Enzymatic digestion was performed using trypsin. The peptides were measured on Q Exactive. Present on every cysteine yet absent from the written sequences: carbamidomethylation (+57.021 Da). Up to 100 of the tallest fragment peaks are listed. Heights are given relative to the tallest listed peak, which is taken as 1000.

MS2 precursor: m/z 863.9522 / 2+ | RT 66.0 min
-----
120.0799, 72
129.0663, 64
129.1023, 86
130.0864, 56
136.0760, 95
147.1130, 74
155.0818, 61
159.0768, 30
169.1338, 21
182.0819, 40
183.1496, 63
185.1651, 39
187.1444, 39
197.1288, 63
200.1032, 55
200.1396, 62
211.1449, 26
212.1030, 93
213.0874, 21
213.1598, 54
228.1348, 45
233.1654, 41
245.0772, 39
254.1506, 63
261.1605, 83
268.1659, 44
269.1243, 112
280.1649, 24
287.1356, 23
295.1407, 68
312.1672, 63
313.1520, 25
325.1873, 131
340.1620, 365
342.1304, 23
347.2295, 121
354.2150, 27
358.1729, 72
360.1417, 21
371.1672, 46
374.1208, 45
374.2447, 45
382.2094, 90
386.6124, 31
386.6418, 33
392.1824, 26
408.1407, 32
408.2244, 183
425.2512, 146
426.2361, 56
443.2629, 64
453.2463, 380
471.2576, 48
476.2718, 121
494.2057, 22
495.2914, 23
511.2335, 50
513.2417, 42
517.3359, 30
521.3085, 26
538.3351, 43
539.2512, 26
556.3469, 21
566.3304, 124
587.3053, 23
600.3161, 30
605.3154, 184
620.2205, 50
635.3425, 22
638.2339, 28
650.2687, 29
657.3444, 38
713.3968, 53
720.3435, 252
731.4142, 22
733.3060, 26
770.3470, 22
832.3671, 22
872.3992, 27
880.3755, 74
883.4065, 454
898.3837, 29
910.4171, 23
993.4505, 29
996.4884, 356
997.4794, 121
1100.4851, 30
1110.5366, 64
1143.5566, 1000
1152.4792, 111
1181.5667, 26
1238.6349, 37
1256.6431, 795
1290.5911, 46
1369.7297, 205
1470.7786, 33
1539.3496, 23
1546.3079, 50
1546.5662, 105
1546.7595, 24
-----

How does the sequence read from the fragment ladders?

The neutral mass calculated from the precursor m/z 863.9522 and charge 2+ is 1725.890 Da.

Stepping through the y ions from the C-terminus, beginning from water plus a proton (19.018):
y1 147.1130: +128.0952 = K
y3 347.2295: +200.1165 = a gap, perhaps L/I + S, or T + V
y4 476.2718: +129.0423 = E
y5 605.3154: +129.0436 = E
y6 720.3435: +115.0281 = D
y7 883.4065: +163.0630 = Y
y8 996.4884: +113.0819 = L/I
y9 1143.5566: +147.0682 = F
y10 1256.6431: +113.0865 = L/I
y11 1369.7297: +113.0866 = L/I
y12 1470.7786: +101.0489 = T
Final y -> MH+: 256.12 = possibly Q + Q

b series, N-terminal residue first, counted from a proton (1.007):
b? 129.0663: +128.0590 = a gap, perhaps Q, or A + G
b? 200.1032: +71.0369 = A
b? 358.1729: +158.0697 = a gap, perhaps A + S, or G + T
b? 471.2576: +113.0847 = L/I
b? 731.4142: +260.1566 = a gap, perhaps F + L/I

The complement of y 1470.7786 lies 57.02 from b 200.1032: G

Reading, N- to C-terminus: [128.0590]AGTLLFLYDEE[200.1165]K (unresolved stretches are given as masses). Mass does not tell L from I, so L stands for either.

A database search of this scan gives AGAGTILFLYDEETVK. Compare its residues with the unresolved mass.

AG weighs 128.059, for the gap of 128.0590.
TV weighs 200.116, for the gap of 200.1165.
The peptide's calculated mass is 1725.883 Da.

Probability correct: 99%
Peak assignments: 1143.5566 = y9, 1256.6431 = y10, 883.4065 = y7, 453.2463 = b6-18, 340.1620 = b5-18, 996.4884 = y8, 720.3435 = y6, 1369.7297 = y11, 605.3154 = y5, 566.3304 = b7-18, 347.2295 = y3, 476.2718 = y4, 136.0760 = imm Y, 129.1023 = y1-18, 261.1605 = LF internal, 147.1130 = y1, 120.0799 = imm F, 358.1729 = b5, 443.2629 = a6, 129.0663 = b2, 130.0864 = y1-17, 200.1032 = b3, 713.3968 = b8-18, 471.2576 = b6, 374.1208 = DEE internal, 374.2447 = ILF internal, 233.1654 = LF-28 internal, 245.0772 = DE internal, 1238.6349 = y10-18, 1470.7786 = y12, 408.1407 = YDE internal, 159.0768 = GT internal, 539.2512 = FLYD internal, 392.1824 = LYD internal, 287.1356 = GAGT internal, 587.3053 = y5-18, 342.1304 = EET-18 internal, 731.4142 = b8, 360.1417 = EET internal